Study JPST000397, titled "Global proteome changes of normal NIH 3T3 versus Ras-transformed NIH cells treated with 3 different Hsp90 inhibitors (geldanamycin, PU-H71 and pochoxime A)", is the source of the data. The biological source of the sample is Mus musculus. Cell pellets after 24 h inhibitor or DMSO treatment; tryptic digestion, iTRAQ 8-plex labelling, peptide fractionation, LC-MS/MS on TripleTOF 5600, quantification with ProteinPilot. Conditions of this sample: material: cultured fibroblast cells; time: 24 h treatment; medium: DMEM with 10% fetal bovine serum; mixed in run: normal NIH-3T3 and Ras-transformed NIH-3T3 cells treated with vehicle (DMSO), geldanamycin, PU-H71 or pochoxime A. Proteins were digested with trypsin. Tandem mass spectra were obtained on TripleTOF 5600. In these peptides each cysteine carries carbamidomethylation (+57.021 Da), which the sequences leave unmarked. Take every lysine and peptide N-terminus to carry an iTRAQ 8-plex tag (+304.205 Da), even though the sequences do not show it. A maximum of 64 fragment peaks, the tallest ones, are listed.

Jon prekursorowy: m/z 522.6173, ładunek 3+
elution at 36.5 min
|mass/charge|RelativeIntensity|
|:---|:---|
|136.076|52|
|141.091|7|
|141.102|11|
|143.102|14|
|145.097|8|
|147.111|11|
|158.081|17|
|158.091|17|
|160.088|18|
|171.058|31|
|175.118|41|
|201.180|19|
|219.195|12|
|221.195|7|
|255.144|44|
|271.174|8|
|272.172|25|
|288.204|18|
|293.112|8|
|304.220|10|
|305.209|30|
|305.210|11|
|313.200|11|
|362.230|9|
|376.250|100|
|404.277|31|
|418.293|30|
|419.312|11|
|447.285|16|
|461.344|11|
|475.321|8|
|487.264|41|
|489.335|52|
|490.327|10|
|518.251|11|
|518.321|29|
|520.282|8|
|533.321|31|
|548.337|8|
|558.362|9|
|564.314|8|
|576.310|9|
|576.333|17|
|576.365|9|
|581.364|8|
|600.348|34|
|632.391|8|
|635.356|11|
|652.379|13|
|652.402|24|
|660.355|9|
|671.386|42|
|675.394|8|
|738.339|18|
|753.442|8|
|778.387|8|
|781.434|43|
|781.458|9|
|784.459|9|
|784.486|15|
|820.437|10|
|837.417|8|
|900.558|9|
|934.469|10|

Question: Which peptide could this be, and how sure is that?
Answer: AAEVANAAEFIR
Probability correct: 90%

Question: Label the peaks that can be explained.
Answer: 158.091 y1-NH3, 175.118 y1, 271.174 y2-NH3, 288.204 y2, 305.210 whole tag, 376.250 b1, 447.285 b2, 487.264 y9-NH3++, 548.337 a3, 564.314 y4, 576.333 b3, 635.356 y5, 675.394 b4, 820.437 y7

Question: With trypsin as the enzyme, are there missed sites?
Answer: Missed sites: 0.

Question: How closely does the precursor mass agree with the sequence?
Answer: Referenced to the computed m/z of 522.6245, the error is -13.7 ppm.

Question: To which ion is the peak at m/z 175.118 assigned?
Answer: The signal at m/z 175.118 is annotated y1: the last residue (R), charge 1+.